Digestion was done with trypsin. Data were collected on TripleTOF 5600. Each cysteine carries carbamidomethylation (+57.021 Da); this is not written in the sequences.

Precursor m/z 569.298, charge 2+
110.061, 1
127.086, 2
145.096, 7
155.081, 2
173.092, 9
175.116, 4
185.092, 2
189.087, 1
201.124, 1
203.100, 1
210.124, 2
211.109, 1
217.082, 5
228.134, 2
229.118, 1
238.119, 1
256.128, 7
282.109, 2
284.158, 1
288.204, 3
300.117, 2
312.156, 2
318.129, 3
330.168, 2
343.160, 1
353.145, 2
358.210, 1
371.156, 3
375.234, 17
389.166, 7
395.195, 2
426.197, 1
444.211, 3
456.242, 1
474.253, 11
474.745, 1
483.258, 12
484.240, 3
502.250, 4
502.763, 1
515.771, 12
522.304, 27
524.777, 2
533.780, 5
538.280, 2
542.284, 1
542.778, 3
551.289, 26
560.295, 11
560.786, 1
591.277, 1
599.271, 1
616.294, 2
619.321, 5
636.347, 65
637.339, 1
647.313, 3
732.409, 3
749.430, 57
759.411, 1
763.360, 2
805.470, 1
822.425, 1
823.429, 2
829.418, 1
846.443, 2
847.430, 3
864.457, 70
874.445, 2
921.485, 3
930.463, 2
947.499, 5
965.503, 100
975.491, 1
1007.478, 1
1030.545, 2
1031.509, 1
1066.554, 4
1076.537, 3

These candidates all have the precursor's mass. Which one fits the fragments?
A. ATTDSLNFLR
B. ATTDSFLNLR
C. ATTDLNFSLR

Candidate C: ATTDLNFSLR.

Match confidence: 0.99
Ions assigned: 965.503 (y8) | 864.457 (y7) | 636.347 (y5) | 749.430 (y6) | 522.304 (y4) | 375.234 (y3) | 483.258 (y8^2+) | 474.253 (y8-H2O^2+) | 560.295 (precursor-H2O^2+) | 173.092 (b2) | 389.166 (b4) | 256.128 (b3-H2O) | 145.096 (a2) | 619.321 (y5-NH3) | 947.499 (y8-H2O) | 217.082 (internal-TD) | 533.780 (y9^2+) | 175.116 (y1) | 502.250 (b5) | 1066.554 (y9) | 371.156 (b4-H2O) | 288.204 (y2) | 484.240 (b5-H2O) | 444.211 (internal-TDLN) | 318.129 (internal-TTD) | 847.430 (y7-NH3) | 732.409 (y6-NH3) | 155.081 (b2-H2O) | 330.168 (internal-TDL) | 616.294 (b6) | 312.156 (internal-TDL-H2O) | 228.134 (internal-LN) | 846.443 (y7-H2O) | 300.117 (internal-TTD-H2O) | 763.360 (b7) | 524.777 (y9-H2O^2+) | 343.160 (internal-DLN) | 189.087 (internal-TD-CO) | 229.118 (internal-DL) | 358.210 (y3-NH3) | 201.124 (internal-SL) | 560.786 (precursor-NH3^2+) | 474.745 (y8-NH3^2+) | 599.271 (b6-NH3)